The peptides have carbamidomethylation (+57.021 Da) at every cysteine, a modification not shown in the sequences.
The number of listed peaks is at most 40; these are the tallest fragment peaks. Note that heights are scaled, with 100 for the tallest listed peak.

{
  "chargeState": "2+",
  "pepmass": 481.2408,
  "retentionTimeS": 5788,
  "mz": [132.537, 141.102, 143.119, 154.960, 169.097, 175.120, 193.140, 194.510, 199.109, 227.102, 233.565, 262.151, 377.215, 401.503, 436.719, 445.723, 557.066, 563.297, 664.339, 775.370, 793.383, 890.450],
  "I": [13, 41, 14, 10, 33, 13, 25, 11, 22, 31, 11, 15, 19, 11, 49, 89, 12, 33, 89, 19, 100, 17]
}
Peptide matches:
1) APETWTTR (99%)
Modified residues: none | Elemental formula: C42H64N12O14 | Monoisotopic mass: 960.4665 Da | Error: +0.6 ppm | Explained intensity: 82% | Bond coverage: 6 of 7 | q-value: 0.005 | From protein: Vitellogenin (RvY_01073-1, A0A1D1UL42) | Location: 1299-1306 | Species: Ramazzottius varieornatus | Residues whose order the peaks leave open: none
What each peak is: 141.102 a2, 169.097 b2, 175.120 y1, 199.109 int(PE-CO), 227.102 int(PE), 377.215 y3, 436.719 y7-H2O++, 445.723 y7++, 563.297 y4, 664.339 y5, 775.370 y6-H2O, 793.383 y6, 890.450 y7

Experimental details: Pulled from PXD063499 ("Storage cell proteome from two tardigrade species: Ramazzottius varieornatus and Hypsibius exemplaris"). The study covers Ramazzottius varieornatus and Hypsibius exemplaris. Storage cells from 100 starved adults per replicate isolated in HBSS, filtered (35 µm), processed with iST kit (lysis, trypsin digestion); nanoLC C18 120 min gradient, Orbitrap Exploris 480 with FAIMS (CV -45/-60), DDA HCD. Conditions of this sample: material: storage cells; treatment: starved 48 h. Digestion was done with trypsin. Tandem mass spectra were obtained on Orbitrap Exploris 480 by means of HCD fragmentation.